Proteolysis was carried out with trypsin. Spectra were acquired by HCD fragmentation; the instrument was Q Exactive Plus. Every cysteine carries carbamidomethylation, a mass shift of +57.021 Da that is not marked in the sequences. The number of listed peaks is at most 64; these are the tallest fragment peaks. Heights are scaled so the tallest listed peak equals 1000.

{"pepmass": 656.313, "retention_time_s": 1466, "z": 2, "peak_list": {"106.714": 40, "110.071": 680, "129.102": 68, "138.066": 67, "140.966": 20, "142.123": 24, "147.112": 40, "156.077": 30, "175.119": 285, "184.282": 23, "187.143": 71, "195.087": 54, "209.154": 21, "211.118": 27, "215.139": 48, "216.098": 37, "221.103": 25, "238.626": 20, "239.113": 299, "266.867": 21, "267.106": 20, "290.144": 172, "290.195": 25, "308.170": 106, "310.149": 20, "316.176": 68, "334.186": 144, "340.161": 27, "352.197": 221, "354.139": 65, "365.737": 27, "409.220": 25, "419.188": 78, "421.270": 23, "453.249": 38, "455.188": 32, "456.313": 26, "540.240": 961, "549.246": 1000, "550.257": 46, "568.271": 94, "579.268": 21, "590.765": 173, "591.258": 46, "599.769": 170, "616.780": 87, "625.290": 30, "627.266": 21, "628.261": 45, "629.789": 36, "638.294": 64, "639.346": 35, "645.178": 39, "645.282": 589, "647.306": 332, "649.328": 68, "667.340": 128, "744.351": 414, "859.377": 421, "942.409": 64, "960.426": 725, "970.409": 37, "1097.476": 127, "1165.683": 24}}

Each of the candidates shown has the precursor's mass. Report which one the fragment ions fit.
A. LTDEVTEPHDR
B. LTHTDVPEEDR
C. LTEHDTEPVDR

B fits best. Matched b and y ions by option: 6 for A, 15 for B and 6 for C.

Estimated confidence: 0.99
Ion assignments: 110.071 immonium H | 175.119 y1 | 187.143 a2 | 211.118 internal TH-CO | 215.139 b2 | 221.103 internal TH-H2O | 239.113 internal TH | 290.144 y2 | 334.186 b3-H2O | 340.161 internal THT | 352.197 b3 | 354.139 internal HTD | 419.188 y3 | 453.249 b4 | 455.188 internal THTD | 540.240 y9-H2O^2 | 549.246 y9^2 | 550.257 b5-H2O | 568.271 b5 | 590.765 y10-H2O^2 | 591.258 y10-NH3^2 | 599.769 y10^2 | 627.266 y5-H2O | 628.261 y5-NH3 | 639.346 a6 | 645.282 y5 | 647.306 precursor-H2O^2 | 649.328 b6-H2O | 667.340 b6 | 744.351 y6 | 859.377 y7 | 942.409 y8-H2O | 960.426 y8 | 1097.476 y9